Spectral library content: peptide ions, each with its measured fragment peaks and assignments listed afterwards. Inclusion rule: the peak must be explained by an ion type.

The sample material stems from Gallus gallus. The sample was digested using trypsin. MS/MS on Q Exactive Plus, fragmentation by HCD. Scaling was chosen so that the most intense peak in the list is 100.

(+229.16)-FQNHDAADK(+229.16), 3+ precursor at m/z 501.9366
101.071	3	imm Q
110.071	100	imm H
120.081	3	imm F
159.076	2	internal DA-CO
187.071	3	internal DA
230.170	41	intact tag
253.093	9	internal HD
349.243	3	a1
370.189	14	b4-NH3 2+
376.275	47	y1
377.238	10	b1
378.702	12	b4 2+
427.212	3	b5-H2O 2+
427.703	29	b5-NH3 2+
436.216	67	b5 2+
443.236	4	y6 2+
463.221	4	b6-NH3 2+
471.734	10	b6 2+
477.305	3	a2
491.301	23	y2
495.935	3	precursor-H2O 3+
496.263	5	precursor-NH3 3+
505.297	28	b2
555.766	2	b8-H2O 2+
562.339	31	y3
591.343	14	a3
616.353	5	y4-NH3
619.339	52	b3
633.376	35	y4
748.400	23	y5
How sure: 0.99